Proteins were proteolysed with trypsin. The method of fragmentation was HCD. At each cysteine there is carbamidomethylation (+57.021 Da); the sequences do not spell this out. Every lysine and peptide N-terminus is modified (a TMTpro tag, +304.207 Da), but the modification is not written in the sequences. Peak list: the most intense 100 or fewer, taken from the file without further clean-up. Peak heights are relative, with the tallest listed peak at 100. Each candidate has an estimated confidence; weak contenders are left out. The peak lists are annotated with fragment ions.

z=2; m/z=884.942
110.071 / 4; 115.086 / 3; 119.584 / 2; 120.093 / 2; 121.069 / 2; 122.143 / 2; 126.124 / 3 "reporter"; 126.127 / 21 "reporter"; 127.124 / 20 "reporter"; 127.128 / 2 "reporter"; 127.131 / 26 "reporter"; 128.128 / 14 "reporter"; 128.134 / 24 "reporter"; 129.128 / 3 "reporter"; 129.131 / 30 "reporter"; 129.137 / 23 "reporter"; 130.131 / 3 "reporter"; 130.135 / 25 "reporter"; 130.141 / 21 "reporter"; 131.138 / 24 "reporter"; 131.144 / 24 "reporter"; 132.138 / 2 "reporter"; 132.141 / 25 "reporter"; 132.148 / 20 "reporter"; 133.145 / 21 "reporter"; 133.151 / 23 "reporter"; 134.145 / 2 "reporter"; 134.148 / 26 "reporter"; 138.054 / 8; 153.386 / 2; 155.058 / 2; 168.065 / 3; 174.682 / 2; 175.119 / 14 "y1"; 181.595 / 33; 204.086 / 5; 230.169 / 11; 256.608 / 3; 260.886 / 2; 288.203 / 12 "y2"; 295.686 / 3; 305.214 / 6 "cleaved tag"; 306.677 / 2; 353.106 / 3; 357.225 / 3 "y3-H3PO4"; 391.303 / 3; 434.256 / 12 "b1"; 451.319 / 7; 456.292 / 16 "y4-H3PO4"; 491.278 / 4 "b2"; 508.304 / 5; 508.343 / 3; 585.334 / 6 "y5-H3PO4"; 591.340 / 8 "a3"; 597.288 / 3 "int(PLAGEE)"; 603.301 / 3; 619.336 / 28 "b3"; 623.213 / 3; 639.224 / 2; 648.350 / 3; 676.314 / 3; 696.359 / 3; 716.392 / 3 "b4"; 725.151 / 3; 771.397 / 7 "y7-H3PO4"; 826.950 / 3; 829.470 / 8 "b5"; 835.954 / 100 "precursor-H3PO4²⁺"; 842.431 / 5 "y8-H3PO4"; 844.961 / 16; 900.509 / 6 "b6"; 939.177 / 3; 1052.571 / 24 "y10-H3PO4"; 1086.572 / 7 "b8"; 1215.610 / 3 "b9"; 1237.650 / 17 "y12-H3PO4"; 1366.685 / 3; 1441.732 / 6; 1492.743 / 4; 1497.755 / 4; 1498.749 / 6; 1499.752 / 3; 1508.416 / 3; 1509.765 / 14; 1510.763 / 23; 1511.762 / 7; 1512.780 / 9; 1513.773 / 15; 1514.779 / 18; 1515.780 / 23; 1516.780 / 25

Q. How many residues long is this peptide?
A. Residues: 13.

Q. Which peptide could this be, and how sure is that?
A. EGQPLAGEEVS(+79.97)IR [99%]

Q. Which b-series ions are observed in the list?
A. b1, b2, b3, b4, b5, b6, b8 and b9.

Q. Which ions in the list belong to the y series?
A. y1 and y2.

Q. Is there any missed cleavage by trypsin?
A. None present.

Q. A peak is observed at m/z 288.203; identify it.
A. At m/z 288.203: y2, corresponding to the last 2 residues (IR), charge 1+.